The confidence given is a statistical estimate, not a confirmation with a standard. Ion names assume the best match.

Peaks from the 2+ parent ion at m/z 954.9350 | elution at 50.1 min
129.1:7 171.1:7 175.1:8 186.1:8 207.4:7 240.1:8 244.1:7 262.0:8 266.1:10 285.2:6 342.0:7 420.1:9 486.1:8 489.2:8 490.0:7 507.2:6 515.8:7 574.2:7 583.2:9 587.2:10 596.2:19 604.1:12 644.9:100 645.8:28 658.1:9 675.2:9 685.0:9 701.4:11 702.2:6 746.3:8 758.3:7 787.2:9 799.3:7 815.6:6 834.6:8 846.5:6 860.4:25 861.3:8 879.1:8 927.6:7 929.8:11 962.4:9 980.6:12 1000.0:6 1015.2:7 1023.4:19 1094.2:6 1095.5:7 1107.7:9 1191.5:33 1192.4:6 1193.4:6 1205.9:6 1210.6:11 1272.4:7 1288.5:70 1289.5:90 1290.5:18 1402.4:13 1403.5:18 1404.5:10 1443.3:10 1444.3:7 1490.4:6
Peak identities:
- 175.1: y1
- 285.2: b3-H2O
- 342.0: b4-H2O
- 489.2: b5-H2O
- 507.2: b5
- 587.2: y11-H2O++
- 596.2: y11++
- 604.1: b6-NH3
- 644.9: y12++
- 701.4: b7-NH3
- 702.2: b7-NH3 isotope
- 746.3: y6
- 787.2: a8
- 860.4: y8
- 861.3: y8 isotope
- 1023.4: y9
- 1094.2: y10
- 1191.5: y11
- 1288.5: y12
- 1402.4: y13 or b15-NH3
Suggested sequence: SNTGFNPPAYGGGAQWER
Probability correct: 0.99
Other contenders: -
Mods: none | Share of listed intensity explained: 45% | Cleavages seen: 8 of 17 | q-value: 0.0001 | Neutral mass: 1907.855 Da | Residues the ladder does not order: S1-F5, G13-E17

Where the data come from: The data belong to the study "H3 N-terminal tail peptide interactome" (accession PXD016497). Source species: Xenopus laevis. Streptavidin beads carrying biotinylated H3.3 tail peptides incubated with interphase or mitotic egg extracts, washed, on-bead trypsin/LysC digestion, C18 StageTip desalting; RSLCnano nanoLC coupled to an Orbitrap Fusion Tribrid; Sequest HF search (Proteome Discoverer). Experimental condition: material: egg extract; extract: biotinylated H3.3 N-terminal tail peptide pull-down, streptavidin beads. Proteins were subjected to digestion with trypsin. MS2 fragmentation method: HCD. The fragment scans are low resolution (about ±0.5 m/z).